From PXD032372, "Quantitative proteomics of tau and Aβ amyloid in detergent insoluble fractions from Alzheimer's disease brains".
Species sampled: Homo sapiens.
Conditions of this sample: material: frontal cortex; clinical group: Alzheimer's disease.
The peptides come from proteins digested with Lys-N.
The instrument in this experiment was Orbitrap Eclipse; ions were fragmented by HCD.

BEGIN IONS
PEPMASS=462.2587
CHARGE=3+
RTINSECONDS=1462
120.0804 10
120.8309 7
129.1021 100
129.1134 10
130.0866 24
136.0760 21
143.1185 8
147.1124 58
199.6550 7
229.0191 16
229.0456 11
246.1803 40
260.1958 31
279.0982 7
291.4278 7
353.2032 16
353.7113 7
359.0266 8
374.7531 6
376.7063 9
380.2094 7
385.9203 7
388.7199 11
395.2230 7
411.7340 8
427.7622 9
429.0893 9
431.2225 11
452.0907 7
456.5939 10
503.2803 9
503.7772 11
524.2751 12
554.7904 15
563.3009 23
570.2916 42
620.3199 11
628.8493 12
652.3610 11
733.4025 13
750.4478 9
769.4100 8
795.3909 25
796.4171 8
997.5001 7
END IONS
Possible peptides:
#1 KRYDGLKYDVK (high, 99%)
PTMs: none
Molecular formula: C63H101N17O18
Theoretical neutral mass: 1383.7510 Da
Explained intensity: 55%
Bonds covered: 6 of 10
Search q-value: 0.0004
Protein: Translin (TSN, Q15631)
Residues: 193-203
Organism: Homo sapiens
Observed mass: 1383.754 Da
Peak annotations: 129.1021 y1-H2O, 129.1134 immonium R, 130.0866 y1-NH3, 136.0760 immonium Y, 147.1124 y1, 246.1803 y2, 411.7340 y7(2+), 503.7772 b8-H2O(2+), 524.2751 y4, 563.3009 b4, 570.2916 b9(2+), 620.3199 b5, 652.3610 y5, 733.4025 b6